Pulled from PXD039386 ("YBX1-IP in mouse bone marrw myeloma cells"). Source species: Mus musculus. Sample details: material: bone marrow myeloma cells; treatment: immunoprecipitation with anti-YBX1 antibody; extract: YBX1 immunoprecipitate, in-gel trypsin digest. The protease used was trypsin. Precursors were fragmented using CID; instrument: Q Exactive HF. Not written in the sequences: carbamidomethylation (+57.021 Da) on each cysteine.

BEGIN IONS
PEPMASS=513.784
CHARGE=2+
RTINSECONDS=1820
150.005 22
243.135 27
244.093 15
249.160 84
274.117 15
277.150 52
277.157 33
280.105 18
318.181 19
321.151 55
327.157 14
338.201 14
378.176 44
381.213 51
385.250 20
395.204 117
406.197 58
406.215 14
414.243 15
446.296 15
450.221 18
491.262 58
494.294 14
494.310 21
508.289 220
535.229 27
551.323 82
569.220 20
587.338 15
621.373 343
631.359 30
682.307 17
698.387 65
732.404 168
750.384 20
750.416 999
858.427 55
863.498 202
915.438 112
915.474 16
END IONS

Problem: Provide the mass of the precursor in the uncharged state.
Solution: The neutral mass is 1025.553 Da, from (m/z − 1.00728) × 2.

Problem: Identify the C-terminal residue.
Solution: Arginine, i.e. R.

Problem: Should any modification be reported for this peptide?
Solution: No modification to report.

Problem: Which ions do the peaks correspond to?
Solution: 395.204 y3 +GYR | 508.289 y4 +L | 621.373 y5 +L | 750.416 y6 +E | 863.498 y7 +L | 277.157 b2 +YL | 406.197 b3 +E | 378.176 y3-NH3 | 491.262 y4-NH3 | 732.404 y6-H2O | 249.160 a2 | 243.135 internal LE

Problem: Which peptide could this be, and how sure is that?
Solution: YLELLGYR (99%)

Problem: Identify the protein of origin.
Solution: Protein transport protein Sec31A (Sec31a, Q3UPL0), residues 488 to 495.

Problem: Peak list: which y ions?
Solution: y3, y4, y5, y6 and y7.